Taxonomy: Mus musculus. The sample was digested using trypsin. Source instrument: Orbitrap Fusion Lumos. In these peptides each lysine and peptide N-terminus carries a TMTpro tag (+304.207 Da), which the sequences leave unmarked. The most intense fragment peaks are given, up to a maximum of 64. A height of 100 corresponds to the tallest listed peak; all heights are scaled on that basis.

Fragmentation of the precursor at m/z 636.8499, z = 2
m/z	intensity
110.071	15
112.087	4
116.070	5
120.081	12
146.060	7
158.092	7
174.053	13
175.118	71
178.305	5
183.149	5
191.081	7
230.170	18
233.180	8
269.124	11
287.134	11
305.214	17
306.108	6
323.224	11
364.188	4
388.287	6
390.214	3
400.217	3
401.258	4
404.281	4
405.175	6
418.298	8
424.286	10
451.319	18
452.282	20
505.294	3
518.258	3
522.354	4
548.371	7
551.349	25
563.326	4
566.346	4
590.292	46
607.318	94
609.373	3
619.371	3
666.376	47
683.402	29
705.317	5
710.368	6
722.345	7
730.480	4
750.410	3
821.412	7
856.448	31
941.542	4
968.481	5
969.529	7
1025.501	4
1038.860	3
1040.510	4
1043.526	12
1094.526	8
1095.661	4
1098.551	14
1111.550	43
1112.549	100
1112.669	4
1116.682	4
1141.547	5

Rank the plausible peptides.
FVDW[Trp->Kynurenin]IER
P(correct): 90%

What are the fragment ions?
175.118 is y(1) | 607.318 is y(4) | 722.345 is y(5) | 821.412 is y(6) | 452.282 is b(1) | 551.349 is b(2) | 666.376 is b(3) | 856.448 is b(4) | 969.529 is b(5) | 158.092 is y(1)-NH3 | 287.134 is y(2)-NH3 | 400.217 is y(3)-NH3 | 590.292 is y(4)-NH3 | 705.317 is y(5)-NH3 | 424.286 is a(1) | 941.542 is a(5) | 306.108 is internal-DW[Trp->Kynurenin] | 405.175 is internal-VDW[Trp->Kynurenin] | 518.258 is internal-VDW[Trp->Kynurenin]I | 112.087 is immonium R-NH3 | 120.081 is immonium F | 305.214 is cleaved tag